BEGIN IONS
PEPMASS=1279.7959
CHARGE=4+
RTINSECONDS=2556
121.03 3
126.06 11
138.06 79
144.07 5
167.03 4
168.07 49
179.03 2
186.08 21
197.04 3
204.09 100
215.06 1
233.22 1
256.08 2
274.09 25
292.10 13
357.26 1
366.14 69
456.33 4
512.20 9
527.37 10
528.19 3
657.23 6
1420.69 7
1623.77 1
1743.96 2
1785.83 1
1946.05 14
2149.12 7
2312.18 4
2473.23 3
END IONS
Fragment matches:
oxonium HexNAc: 204.09
oxonium HexNAc fragment: 138.06
oxonium HexHexNAc: 366.14
oxonium HexNAc-2H2O: 168.07
oxonium NeuAc-H2O: 274.09
oxonium HexNAc-H2O: 186.08
oxonium NeuAc: 292.10
b4: 527.37
oxonium HexHexNAcFuc: 512.20
oxonium HexHexNAcNeuAc: 657.23
oxonium HexNAc fragment: 144.07
b3: 456.33
Y3: 2312.18
oxonium Hex2HexNAc: 528.19
Y0: 1743.96
b2: 357.26
Top hit: [+144.1021]-VLVAPPSEEAN[+3372.1902]TTK[+144.1021]
Chance of being right: 90%
Other candidates: nothing close
PTMs: an iTRAQ 4-plex tag on the N-terminus, an N-glycan of composition HexNAc6Hex7Fuc1NeuAc3 on N11 and an iTRAQ 4-plex tag on K14
Elemental formula: C200[13C]6H339N27[15N]2O118
Precursor mass error: -0.3 ppm
Share of listed intensity explained: 87%
Backbone bonds with an ion: 3 of 13
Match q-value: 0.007
Protein match: Excitatory amino acid transporter 2 (Slc1a2, P43006)
Protein positions: 195-208
Precursor neutral mass: 5115.154 Da

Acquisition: Sampled organism(s): Mus musculus. Recorded for this sample: strain: 129S1 background; material: striatal synaptosomes; itraq channels: wild type and Igf2 enhancer knockout striatum pools. The sample was digested using trypsin. Instrument = Q Exactive.